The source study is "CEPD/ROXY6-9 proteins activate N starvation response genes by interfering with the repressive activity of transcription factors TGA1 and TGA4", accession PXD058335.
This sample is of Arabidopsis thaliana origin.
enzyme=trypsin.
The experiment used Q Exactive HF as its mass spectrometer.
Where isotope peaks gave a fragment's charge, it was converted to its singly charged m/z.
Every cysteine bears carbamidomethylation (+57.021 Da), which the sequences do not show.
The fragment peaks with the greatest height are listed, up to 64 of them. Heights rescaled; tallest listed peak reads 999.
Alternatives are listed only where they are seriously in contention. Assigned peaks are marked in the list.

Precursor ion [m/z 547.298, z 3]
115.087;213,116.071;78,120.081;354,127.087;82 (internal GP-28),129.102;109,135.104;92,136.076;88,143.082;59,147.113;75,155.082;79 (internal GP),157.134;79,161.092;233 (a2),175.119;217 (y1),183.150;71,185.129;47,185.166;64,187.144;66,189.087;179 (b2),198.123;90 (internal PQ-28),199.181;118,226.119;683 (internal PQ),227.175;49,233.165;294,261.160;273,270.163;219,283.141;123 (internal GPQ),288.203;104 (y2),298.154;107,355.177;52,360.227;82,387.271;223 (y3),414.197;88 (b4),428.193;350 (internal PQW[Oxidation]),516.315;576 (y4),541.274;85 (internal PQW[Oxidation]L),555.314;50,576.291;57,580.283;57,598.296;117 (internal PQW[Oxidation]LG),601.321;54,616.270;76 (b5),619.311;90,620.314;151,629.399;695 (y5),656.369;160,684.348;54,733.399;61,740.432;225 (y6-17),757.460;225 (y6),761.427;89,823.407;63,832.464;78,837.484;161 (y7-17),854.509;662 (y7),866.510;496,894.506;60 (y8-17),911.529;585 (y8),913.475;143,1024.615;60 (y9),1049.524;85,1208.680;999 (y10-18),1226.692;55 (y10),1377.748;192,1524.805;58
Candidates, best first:
* TSPQW[Oxidation]LGPQIEVIR [90%]
Calculated monoisotopic mass: 1638.8730 Da; Share of listed intensity explained: 61%; Bond coverage: 11 of 13; Precursor neutral mass: 1638.872 Da; Order not shown by the fragments: T1-S2, P3-Q4